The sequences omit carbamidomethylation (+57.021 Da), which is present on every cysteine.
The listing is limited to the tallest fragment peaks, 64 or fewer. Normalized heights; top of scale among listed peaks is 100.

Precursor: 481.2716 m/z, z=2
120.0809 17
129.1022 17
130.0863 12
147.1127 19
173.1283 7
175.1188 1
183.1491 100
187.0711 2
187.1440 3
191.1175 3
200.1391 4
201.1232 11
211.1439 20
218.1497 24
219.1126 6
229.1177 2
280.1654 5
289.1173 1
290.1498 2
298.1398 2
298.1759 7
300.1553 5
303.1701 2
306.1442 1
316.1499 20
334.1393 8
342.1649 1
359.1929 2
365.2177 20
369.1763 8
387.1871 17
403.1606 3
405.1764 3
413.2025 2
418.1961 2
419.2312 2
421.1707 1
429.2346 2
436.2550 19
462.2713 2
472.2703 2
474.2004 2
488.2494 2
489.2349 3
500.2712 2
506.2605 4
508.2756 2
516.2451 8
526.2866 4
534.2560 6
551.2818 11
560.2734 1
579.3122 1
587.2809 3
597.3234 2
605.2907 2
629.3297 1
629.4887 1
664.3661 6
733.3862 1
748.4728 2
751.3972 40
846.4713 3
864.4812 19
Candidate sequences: {"PLSLDAFAK": "near certain, 99%"}
Formula: C45H72N10O13; Theoretical neutral mass: 960.5280 Da; Mass error: +0.6 ppm; Bond coverage: 8 of 8; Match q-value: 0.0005; Observed mass: 960.529 Da; Stretches of unproven order: none
Peak identities: 183.1491: a2, 751.3972: y7, 218.1497: y2, 211.1439: b2, 316.1499: SLD internal, 365.2177: y3, 436.2550: y4, 147.1127: y1, 864.4812: y8, 120.0809: imm F, 129.1022: y1-H2O, 387.1871: SLDA internal, 130.0863: y1-NH3, 201.1232: y2-NH3, 551.2818: y5, 334.1393: DAF internal, 298.1759: b3, 534.2560: y5-NH3, 664.3661: y6, 219.1126: AF internal, 300.1553: LDA internal, 280.1654: b3-H2O, 200.1391: y2-H2O, 526.2866: b5, 405.1764: DAFA internal, 191.1175: AF-CO internal, 846.4713: y8-H2O, 187.0711: DA internal, 290.1498: AFA internal, 597.3234: b6, 429.2346: LSLD internal, 508.2756: b5-H2O, 229.1177: LD internal, 419.2312: y4-NH3, 298.1398: SLD-H2O internal, 472.2703: prec-H2O++, 579.3122: b6-H2O, 733.3862: y7-H2O

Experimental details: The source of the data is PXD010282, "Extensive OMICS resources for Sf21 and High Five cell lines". The study covers Spodoptera frugiperda and Trichoplusia ni. Conditions of this sample: strain: Sf21; material: cells; extract: tryptic peptides, high pH reversed-phase prefractionated; method: MaxQuant Andromeda peak list, HCD FTMS. Digestion enzyme: trypsin. Processing: isotope clusters collapsed and converted to charge 1; other peaks left as measured.